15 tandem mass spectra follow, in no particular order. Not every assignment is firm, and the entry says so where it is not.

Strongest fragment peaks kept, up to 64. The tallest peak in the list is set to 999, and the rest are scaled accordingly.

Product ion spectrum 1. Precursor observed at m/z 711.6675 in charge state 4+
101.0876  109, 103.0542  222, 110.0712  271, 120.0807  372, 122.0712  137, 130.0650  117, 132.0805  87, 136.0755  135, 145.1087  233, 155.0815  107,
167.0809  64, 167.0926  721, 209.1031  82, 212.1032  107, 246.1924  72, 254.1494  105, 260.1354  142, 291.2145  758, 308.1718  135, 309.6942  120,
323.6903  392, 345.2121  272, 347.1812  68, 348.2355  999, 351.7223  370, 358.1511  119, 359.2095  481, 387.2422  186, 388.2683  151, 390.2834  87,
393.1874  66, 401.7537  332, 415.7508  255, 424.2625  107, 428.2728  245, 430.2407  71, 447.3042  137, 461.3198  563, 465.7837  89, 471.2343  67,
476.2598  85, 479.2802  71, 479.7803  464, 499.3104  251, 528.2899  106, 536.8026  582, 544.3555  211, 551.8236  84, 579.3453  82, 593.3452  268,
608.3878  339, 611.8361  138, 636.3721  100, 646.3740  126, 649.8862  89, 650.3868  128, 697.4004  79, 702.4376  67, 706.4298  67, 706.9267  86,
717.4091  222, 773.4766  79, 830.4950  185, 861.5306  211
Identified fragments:
y1 291.2145
y2 348.2355
y3 461.3198
y4 608.3878
y7 861.5306
b1 260.1354
b3 646.3740
b3 2+ 323.6903
b4 717.4091
b4 2+ 359.2095
b5 830.4950
b5 2+ 415.7508
b6 2+ 479.7803
b7 2+ 536.8026
b8 2+ 593.3452
b9 2+ 649.8862
b10 2+ 706.4298
b7-NH3 2+ 528.2899
internal PG 155.0815
internal PGV 254.1494
internal H[+57.0215]L 308.1718
internal YH[+57.0215] 358.1511
internal LYH[+57.0215] 471.2343
imm. H 110.0712
imm. F 120.0807
imm. Y 136.0755
tag ion 145.1087
b9 2+ M+1 650.3868
b10 2+ M+1 706.9267
Potential peptides:
- [+144.1021]-DK[+144.1021]NALQNIILYH[+57.0215]LTPGVFIGK[+144.1021]	0.70
- other	0.30

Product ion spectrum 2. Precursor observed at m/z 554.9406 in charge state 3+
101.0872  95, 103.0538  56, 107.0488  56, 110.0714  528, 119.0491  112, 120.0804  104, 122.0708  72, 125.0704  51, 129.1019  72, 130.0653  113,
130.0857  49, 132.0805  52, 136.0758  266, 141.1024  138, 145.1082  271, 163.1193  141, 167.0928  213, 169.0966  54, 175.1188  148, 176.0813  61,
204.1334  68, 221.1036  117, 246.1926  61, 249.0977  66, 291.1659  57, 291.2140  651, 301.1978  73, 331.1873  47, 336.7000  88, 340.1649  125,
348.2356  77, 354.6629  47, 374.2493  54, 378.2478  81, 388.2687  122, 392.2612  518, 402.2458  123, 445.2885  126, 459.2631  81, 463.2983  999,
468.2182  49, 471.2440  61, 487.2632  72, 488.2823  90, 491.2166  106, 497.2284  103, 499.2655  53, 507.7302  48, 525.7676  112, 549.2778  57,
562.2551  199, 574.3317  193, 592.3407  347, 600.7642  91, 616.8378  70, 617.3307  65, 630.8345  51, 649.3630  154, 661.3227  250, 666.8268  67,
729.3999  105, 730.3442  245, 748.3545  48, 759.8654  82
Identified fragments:
y1 291.2140
y2 392.2612
y3 463.2983
y4 592.3407
y5 729.3999
b1 331.1873
b2 491.2166
b3 562.2551
b4 661.3227
b5 748.3545
b8 2+ 600.7642
y2-H2O 374.2493
y3-H2O 445.2885
y4-H2O 574.3317
b5-H2O 730.3442
imm. H 110.0714
tag ion 145.1082
Potential peptides:
- [+144.1021]-WC[+57.0215]AVSE[+57.0215]HEATK[+144.1021]	0.50
- [+144.1021]-WC[+57.0215]AVSEH[+57.0215]EATK[+144.1021]	0.15
- [+144.1021]-WC[+57.0215]AVSEHE[+57.0215]ATK[+144.1021]	0.05
- other	0.30

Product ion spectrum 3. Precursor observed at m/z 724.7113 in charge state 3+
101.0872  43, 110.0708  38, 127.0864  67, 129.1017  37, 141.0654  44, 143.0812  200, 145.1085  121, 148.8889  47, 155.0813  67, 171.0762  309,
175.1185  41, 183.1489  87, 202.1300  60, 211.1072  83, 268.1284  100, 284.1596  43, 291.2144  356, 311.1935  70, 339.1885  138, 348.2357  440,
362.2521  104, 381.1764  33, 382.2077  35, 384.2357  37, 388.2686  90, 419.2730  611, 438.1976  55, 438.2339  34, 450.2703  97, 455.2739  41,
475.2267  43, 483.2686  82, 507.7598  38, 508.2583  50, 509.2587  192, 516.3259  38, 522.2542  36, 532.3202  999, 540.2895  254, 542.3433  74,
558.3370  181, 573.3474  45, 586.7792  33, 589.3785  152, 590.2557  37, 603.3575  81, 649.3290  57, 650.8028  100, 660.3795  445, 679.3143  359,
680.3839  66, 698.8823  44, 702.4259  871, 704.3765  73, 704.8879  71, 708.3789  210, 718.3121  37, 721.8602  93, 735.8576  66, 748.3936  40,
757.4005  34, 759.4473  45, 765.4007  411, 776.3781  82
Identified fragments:
y1 291.2144
y2 348.2357
y3 419.2730
y5 589.3785
y6 702.4259
y13 2+ 698.8823
b1 202.1300
b2 339.1885
b4 509.2587
b7 776.3781
b10 2+ 522.2542
b11 2+ 586.7792
b12 2+ 650.8028
b13 2+ 679.3143
b14 2+ 735.8576
a2 311.1935
internal GP-CO 127.0864
internal P[+15.9949]G-CO 143.0812
internal GP 155.0813
internal P[+15.9949]G 171.0762
internal PP[+15.9949] 211.1072
internal P[+15.9949]GP 268.1284
internal GLP[+15.9949] 284.1596
internal P[+15.9949]GPP[+15.9949] 381.1764
internal P[+15.9949]GPP[+15.9949]G 438.1976
imm. H 110.0708
tag ion 145.1085
Potential peptides:
- [+144.1021]-GHP[+15.9949]GPP[+15.9949]GPP[+15.9949]GEQGLP[+15.9949]GLAGK[+144.1021]	0.65
- other	0.35

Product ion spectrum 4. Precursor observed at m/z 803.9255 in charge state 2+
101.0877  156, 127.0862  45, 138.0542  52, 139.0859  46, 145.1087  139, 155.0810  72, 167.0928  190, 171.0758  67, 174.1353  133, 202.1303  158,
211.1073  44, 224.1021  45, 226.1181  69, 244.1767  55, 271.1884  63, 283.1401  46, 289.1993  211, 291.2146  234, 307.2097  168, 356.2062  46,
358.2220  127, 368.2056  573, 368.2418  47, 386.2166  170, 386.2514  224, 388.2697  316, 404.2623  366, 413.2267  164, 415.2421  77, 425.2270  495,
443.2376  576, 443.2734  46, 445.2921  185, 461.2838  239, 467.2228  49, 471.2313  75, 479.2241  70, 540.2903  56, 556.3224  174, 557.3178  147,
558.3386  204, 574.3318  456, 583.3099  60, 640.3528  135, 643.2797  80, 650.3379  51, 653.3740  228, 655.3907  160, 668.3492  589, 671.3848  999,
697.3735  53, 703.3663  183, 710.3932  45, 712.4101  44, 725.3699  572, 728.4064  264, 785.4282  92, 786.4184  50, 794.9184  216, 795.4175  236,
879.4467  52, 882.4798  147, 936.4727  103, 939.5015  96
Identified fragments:
y1 291.2146
y2 404.2623
y3 461.2838
y4 574.3318
y5 671.3848
y6 728.4064
y7 785.4282
y8 882.4798
y9 939.5015
y14 2+ 703.3663
b1 202.1303
b3 386.2166
b4 443.2376
b5 540.2903
b6 668.3492
b7 725.3699
b9 879.4467
b10 936.4727
y2-H2O 386.2514
y3-H2O 443.2734
y4-H2O 556.3224
b3-H2O 368.2056
b4-H2O 425.2270
b6-H2O 650.3379
a1 174.1353
a2 271.1884
a3 358.2220
a4 415.2421
a6 640.3528
a7 697.3735
precursor-H2O 2+ 794.9184
precursor-NH3 2+ 795.4175
internal GP-CO 127.0862
internal GP 155.0810
internal P[+15.9949]G 171.0758
internal PP[+15.9949] 211.1073
internal PQ 226.1181
internal GPQ 283.1401
internal PSGPQ 467.2228
internal PGGPP[+15.9949]G 479.2241
tag ion 145.1087
Potential peptides:
- [+144.1021]-GPSGPQGPGGPP[+15.9949]GP[+15.9949]K[+144.1021]	0.75
- other	0.25

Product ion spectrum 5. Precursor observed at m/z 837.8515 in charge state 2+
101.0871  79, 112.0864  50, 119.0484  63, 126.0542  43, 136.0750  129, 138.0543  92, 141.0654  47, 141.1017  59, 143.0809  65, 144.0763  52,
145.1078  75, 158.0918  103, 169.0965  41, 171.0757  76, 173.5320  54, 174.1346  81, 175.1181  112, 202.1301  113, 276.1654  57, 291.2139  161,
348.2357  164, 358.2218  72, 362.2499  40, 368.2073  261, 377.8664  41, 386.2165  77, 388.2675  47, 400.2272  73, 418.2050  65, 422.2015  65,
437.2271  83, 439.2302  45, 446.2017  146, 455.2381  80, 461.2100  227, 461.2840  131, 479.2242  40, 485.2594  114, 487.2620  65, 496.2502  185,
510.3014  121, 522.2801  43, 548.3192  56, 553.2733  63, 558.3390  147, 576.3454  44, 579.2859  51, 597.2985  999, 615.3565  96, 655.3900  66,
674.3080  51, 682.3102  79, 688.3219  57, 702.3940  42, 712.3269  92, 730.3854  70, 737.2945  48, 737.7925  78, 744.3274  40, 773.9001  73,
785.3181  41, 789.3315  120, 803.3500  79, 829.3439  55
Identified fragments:
y1 175.1181
y2 276.1654
y3 439.2302
y4 496.2502
y5 597.2985
y6 712.3269
y12 2+ 737.2945
b1 202.1301
b3 386.2165
b5 674.3080
b6 789.3315
y1-NH3 158.0918
y3-NH3 422.2015
y4-NH3 479.2242
y5-H2O 579.2859
b3-H2O 368.2073
a1 174.1346
a3 358.2218
precursor-NH3 2+ 829.3439
imm. R-NH3 112.0864
imm. Y 136.0750
tag ion 145.1078
y12 2+ M+1 737.7925
Potential peptides:
- [+144.1021]-GPSC[+57.0215]QDC[+71.0371]DTGYTR	0.90

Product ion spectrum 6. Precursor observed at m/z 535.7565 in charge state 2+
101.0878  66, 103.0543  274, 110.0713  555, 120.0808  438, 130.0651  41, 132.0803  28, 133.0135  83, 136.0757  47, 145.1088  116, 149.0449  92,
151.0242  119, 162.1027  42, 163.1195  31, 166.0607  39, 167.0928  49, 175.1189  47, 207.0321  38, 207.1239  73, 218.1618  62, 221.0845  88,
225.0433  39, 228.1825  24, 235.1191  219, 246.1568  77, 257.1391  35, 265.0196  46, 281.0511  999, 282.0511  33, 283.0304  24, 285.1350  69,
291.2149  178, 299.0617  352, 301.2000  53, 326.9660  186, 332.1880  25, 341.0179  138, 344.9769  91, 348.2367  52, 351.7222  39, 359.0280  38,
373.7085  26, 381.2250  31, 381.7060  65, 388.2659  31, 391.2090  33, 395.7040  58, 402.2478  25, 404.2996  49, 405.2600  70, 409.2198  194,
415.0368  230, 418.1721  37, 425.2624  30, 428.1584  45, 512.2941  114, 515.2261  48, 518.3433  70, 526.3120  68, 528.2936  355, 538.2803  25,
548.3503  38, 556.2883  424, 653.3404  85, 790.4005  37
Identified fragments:
y3 418.1721
y4 515.2261
b1 246.1568
b2 409.2198
b3 556.2883
b4 653.3404
b5 790.4005
b5 2+ 395.7040
b2-H2O 391.2090
b3-H2O 538.2803
a1 218.1618
a2 381.2250
a3 528.2936
imm. H 110.0713
imm. F 120.0808
imm. Y 136.0757
tag ion 145.1088
Potential peptides:
- [+144.1021]-TYFPHFD	0.90

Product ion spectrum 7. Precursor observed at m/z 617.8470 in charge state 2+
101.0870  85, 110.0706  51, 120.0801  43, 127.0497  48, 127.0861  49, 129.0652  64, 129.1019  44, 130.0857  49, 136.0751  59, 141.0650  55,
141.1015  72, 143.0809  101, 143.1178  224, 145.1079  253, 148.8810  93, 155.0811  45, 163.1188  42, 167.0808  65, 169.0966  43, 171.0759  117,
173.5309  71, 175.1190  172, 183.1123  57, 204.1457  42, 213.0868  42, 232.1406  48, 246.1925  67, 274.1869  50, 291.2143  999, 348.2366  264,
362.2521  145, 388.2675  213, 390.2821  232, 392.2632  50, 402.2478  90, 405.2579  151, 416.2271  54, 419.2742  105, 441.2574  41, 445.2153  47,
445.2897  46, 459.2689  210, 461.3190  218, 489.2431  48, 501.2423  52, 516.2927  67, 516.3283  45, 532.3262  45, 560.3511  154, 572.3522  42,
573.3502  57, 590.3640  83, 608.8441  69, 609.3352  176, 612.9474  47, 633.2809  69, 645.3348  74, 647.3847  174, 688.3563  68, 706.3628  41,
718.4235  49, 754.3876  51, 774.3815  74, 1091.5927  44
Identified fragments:
y1 291.2143
y2 390.2821
y3 461.3190
y4 590.3640
b1 232.1406
b3 459.2689
b4 645.3348
b5 774.3815
y1-NH3 274.1869
y4-H2O 572.3522
b3-H2O 441.2574
a1 204.1457
precursor-H2O 2+ 608.8441
precursor-NH3 2+ 609.3352
tag ion 145.1079
Potential peptides:
- [+144.1021]-SLNE[+57.0215]EAVK[+144.1021]	0.70
- other	0.30

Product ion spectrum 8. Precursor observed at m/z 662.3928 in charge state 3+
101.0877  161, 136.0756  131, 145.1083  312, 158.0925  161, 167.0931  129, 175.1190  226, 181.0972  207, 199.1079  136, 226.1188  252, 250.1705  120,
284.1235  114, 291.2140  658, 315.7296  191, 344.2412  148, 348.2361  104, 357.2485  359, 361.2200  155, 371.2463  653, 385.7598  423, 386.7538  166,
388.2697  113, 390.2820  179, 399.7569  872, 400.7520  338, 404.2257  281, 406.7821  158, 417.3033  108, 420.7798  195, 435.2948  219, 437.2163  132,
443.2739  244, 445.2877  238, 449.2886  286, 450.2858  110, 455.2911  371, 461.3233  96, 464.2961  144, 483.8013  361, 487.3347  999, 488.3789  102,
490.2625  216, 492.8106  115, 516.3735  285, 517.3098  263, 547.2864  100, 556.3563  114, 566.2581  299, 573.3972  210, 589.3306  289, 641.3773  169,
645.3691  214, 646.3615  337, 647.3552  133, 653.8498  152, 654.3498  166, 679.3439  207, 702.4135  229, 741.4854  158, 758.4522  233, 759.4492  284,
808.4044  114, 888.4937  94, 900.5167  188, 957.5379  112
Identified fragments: none made
Potential peptides: unknown

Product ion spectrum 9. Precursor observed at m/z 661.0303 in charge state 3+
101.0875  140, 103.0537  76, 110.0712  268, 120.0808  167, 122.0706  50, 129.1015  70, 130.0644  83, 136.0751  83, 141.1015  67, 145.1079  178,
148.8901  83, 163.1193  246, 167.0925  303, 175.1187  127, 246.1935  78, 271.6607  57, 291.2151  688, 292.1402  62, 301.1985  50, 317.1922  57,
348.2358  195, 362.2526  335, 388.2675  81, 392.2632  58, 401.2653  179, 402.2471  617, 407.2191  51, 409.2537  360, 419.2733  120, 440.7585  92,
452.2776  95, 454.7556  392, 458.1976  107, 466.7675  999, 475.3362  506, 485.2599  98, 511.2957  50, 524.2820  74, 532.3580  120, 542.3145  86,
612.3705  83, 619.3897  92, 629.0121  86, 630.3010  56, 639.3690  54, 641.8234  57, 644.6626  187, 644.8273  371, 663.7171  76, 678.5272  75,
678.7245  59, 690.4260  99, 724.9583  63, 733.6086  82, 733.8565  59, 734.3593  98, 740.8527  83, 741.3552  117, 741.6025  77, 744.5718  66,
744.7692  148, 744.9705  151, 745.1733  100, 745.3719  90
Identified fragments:
y1 291.2151
y2 348.2358
y3 542.3145
y3 2+ 271.6607
y4 639.3690
y6 2+ 407.2191
b3 2+ 317.1922
b5 2+ 454.7556
b6 2+ 511.2957
imm. H 110.0712
imm. F 120.0808
tag ion 145.1079
Potential peptides:
- [+144.1021]-SK[+144.1021]EFQLFSSPH[+57.0215]GK[+144.1021]	0.90

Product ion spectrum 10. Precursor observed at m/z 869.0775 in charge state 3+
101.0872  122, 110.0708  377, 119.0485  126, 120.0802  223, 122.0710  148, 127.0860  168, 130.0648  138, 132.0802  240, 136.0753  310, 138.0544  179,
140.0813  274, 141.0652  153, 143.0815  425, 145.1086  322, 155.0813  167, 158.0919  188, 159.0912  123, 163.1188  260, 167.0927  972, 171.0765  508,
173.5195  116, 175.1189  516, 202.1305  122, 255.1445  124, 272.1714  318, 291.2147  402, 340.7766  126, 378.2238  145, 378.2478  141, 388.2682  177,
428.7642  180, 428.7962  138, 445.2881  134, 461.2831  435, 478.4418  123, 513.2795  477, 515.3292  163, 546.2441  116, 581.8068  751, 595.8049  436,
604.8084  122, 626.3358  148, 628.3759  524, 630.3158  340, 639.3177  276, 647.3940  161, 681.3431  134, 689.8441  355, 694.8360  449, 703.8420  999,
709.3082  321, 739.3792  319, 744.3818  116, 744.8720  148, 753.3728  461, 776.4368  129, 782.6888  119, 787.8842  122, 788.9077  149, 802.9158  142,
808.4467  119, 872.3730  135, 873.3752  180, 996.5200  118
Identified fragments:
y1 175.1189
y2 272.1714
y4 546.2441
y5 709.3082
y6 872.3730
b3 647.3940
b4 776.4368
b6 996.5200
b7 2+ 595.8049
b8 2+ 639.3177
b9 2+ 703.8420
b10 2+ 753.3728
b11 2+ 802.9158
y1-NH3 158.0919
y2-NH3 255.1445
b8-H2O 2+ 630.3158
b9-H2O 2+ 694.8360
imm. H 110.0708
imm. Y 136.0753
tag ion 145.1086
Potential peptides:
- [+144.1021]-TK[+144.1021]EEYGH[+57.0215]SEVVEYYC[+57.0215]NPR	0.70
- other	0.30

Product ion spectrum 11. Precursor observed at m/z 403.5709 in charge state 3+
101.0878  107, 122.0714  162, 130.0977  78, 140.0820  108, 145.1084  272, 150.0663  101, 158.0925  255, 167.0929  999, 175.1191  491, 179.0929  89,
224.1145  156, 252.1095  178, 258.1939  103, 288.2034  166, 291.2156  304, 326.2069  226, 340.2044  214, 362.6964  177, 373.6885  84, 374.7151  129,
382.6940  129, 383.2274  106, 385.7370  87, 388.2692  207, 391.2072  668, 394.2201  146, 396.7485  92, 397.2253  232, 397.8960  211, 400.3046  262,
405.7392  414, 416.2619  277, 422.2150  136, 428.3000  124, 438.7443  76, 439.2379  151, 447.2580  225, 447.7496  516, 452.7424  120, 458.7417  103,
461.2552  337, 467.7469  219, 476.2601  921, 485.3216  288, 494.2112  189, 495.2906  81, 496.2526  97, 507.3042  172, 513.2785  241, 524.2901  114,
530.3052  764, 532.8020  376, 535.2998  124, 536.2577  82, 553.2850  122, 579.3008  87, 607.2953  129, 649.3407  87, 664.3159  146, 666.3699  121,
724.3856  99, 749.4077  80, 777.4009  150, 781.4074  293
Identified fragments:
y1 175.1191
y2 288.2034
y3 416.2619
y4 530.3052
y5 724.3856
y5 2+ 362.6964
y6 781.4074
y6 2+ 391.2072
y7 2+ 447.7496
y8 2+ 476.2601
b1 258.1939
b3 428.3000
b4 485.3216
b5 2+ 340.2044
b6 2+ 397.2253
b7 2+ 461.2552
y1-NH3 158.0925
y4-NH3 513.2785
y6-NH3 2+ 382.6940
y7-NH3 2+ 439.2379
y8-NH3 2+ 467.7469
b7-NH3 2+ 452.7424
a3 400.3046
precursor-NH3 3+ 397.8960
internal GH[+57.0215]-CO 224.1145
internal GH[+57.0215] 252.1095
internal GLGH[+57.0215] 422.2150
internal GH[+57.0215]NQ 494.2112
tag ion 145.1084
Potential peptides:
- [+144.1021]-LGLGH[+57.0215]NQIR	0.90

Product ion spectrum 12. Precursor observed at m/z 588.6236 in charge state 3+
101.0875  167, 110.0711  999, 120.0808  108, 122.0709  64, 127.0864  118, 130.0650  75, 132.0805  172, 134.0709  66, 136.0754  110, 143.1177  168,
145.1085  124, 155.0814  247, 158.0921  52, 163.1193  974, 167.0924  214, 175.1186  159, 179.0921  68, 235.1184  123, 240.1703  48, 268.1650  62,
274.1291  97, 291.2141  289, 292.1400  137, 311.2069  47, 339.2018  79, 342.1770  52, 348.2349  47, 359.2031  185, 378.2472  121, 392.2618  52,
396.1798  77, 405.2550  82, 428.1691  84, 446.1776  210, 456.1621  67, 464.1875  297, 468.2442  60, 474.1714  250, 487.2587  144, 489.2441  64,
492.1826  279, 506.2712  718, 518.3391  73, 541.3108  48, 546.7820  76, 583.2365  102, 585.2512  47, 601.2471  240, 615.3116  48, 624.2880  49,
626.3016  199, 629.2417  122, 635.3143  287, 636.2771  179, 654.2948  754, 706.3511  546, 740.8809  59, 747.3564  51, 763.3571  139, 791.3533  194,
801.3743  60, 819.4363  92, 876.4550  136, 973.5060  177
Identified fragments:
y1 175.1186
y3 359.2031
y4 506.2712
y5 635.3143
y6 706.3511
y7 819.4363
y8 876.4550
y9 973.5060
y9 2+ 487.2587
b5 654.2948
b6 791.3533
b6 2+ 396.1798
y1-NH3 158.0921
y3-NH3 342.1770
y4-NH3 489.2441
y10-H2O 2+ 546.7820
y11-H2O 2+ 615.3116
a5 626.3016
a6 763.3571
internal PG-CO 127.0864
internal PG 155.0814
internal HP 235.1184
internal PGI 268.1650
internal HPG 292.1400
internal PGIA 339.2018
internal PGIAE 468.2442
imm. H 110.0711
imm. F 120.0808
tag ion 145.1085
Potential peptides:
- [+144.1021]-E[-18.0106]SSSHHPGIAEFPSR	0.30
- [+144.1021]-ES[-18.0106]SSHHPGIAEFPSR	0.15
- [+144.1021]-ESS[-18.0106]SHHPGIAEFPSR	0.15
- [+144.1021]-ESSS[-18.0106]HHPGIAEFPSR	0.15
- other	0.25

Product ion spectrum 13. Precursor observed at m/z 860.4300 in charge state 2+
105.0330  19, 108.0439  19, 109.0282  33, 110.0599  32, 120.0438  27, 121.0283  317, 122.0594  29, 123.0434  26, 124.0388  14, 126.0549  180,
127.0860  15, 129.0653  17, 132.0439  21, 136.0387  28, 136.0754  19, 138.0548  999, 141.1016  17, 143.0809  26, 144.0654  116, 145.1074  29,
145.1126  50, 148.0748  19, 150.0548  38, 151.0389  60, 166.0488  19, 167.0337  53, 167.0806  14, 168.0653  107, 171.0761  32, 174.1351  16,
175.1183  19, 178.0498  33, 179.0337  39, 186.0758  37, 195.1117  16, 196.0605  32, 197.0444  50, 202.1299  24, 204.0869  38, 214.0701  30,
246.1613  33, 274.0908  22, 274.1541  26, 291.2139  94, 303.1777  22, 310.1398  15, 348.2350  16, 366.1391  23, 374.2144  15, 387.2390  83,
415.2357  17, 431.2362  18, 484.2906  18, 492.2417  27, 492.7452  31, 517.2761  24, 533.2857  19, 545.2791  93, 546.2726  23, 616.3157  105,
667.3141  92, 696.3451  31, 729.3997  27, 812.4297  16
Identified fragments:
y1 175.1183
y4 533.2857
y5 696.3451
y11 2+ 667.3141
b1 274.1541
b2 387.2390
b3 484.2906
a1 246.1613
imm. Y 136.0754
Potential peptides:
- [+144.1021]-ELPPDQAEYC[+71.0371]IAR	0.35
- other	0.65

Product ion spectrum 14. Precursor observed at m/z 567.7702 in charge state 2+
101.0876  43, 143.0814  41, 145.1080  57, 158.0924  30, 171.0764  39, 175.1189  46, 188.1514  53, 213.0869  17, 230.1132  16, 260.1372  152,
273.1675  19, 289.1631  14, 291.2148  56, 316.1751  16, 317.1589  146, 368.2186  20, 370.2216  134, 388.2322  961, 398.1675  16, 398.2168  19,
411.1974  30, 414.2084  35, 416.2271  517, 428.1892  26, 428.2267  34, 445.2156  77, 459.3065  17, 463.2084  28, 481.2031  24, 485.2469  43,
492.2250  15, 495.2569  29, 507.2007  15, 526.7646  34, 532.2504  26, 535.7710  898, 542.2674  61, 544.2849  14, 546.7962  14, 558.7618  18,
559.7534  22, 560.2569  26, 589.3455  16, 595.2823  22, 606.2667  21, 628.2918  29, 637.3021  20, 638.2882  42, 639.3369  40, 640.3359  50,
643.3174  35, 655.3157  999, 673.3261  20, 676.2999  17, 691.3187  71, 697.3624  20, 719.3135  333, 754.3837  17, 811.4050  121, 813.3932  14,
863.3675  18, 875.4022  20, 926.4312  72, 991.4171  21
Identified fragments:
y1 175.1189
y4 492.2250
y6 606.2667
y7 719.3135
y9 875.4022
b1 260.1372
b2 317.1589
b3 416.2271
b6 643.3174
b8 813.3932
y1-NH3 158.0924
y4-CH4SO 428.2267
y5-CH4SO 485.2469
y6-CH4SO 542.2674
y7-CH4SO 655.3157
y8-CH4SO 754.3837
y9-CH4SO 811.4050
b3-H2O 398.2168
a2 289.1631
a3 388.2322
precursor-CH4SO 2+ 535.7710
precursor-H2O 2+ 558.7618
internal P[+15.9949]GGP[+15.9949]G 398.1675
tag ion 145.1080
Potential peptides:
- [+144.1021]-DGVP[+15.9949]GGP[+15.9949]GM[+15.9949]R	0.75
- other	0.25

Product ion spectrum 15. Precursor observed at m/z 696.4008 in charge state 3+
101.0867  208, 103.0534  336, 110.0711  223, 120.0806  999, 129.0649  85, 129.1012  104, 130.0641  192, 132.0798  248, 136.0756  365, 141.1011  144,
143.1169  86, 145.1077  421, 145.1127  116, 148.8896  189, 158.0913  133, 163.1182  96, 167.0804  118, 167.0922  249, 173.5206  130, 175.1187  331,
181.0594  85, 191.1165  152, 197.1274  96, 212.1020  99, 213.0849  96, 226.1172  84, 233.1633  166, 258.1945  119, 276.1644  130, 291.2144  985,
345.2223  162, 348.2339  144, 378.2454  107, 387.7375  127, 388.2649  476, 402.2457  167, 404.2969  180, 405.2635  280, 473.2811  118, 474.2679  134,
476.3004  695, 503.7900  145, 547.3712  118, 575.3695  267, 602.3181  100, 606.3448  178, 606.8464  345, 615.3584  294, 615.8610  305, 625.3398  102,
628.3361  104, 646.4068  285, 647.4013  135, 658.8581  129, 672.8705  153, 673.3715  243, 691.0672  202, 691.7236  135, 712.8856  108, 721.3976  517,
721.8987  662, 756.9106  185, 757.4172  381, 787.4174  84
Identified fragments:
y1 175.1187
y3 345.2223
y4 473.2811
y5 602.3181
y9 2+ 615.3584
y10 2+ 672.8705
y11 2+ 721.3976
y12 2+ 756.9106
b1 258.1945
b2 405.2635
b3 476.3004
b4 575.3695
b5 646.4068
y1-NH3 158.0913
y9-H2O 2+ 606.3448
y9-NH3 2+ 606.8464
y11-NH3 2+ 712.8856
a4 547.3712
imm. F 120.0806
tag ion 145.1077
y9 2+ M+1 615.8610
y10 2+ M+1 673.3715
y11 2+ M+1 721.8987
Potential peptides:
- [+144.1021]-LFAVAPN[+0.9840]QNLK[+144.1021]EQGLR	0.75
- [+144.1021]-LFAVAPNQN[+0.9840]LK[+144.1021]EQGLR	0.15

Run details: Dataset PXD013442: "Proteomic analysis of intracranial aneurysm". The sample was obtained from Homo sapiens. Recorded for this sample: material: brain vessel tissue; groups in itraq mix: control and three intracranial aneurysm subgroups (pooled). Protease: trypsin. MS2 spectra: HCD, acquired on LTQ Orbitrap.